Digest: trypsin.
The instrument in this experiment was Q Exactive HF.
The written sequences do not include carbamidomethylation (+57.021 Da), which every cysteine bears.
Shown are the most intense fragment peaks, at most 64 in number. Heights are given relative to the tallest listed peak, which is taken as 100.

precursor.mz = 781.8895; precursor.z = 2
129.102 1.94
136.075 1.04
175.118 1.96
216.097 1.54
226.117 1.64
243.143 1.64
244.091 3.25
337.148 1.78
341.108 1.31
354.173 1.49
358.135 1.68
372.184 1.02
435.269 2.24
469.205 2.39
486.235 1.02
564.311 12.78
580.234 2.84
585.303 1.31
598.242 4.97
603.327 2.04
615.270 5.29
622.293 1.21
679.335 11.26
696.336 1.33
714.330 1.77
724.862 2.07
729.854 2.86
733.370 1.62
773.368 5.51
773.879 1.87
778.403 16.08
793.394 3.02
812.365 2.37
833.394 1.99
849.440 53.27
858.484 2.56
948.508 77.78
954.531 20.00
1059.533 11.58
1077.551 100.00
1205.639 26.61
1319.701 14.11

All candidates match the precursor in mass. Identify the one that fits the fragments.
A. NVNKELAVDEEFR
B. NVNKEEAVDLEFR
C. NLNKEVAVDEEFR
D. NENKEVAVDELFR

D fits best. b and y ions matched: 3 for A, 8 for B, 2 for C and 17 for D.

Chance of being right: 99%
Peaks accounted for: y1 at 175.118; a2 at 216.097; NK internal at 243.143; b2 at 244.091; b3-17 at 341.108; ENK-18 internal at 354.173; b3 at 358.135; ENK internal at 372.184; y3 at 435.269; b4-17 at 469.205; b4 at 486.235; y4 at 564.311; b5-17 at 598.242; y10^2 at 603.327; b5 at 615.270; y5 at 679.335; b6-18 at 696.336; b6 at 714.330; y12^2 at 724.862; p-17^2 at 773.368; y6 at 778.403; y7 at 849.440; y8 at 948.508; y9-18 at 1059.533; y9 at 1077.551; y10 at 1205.639; y11 at 1319.701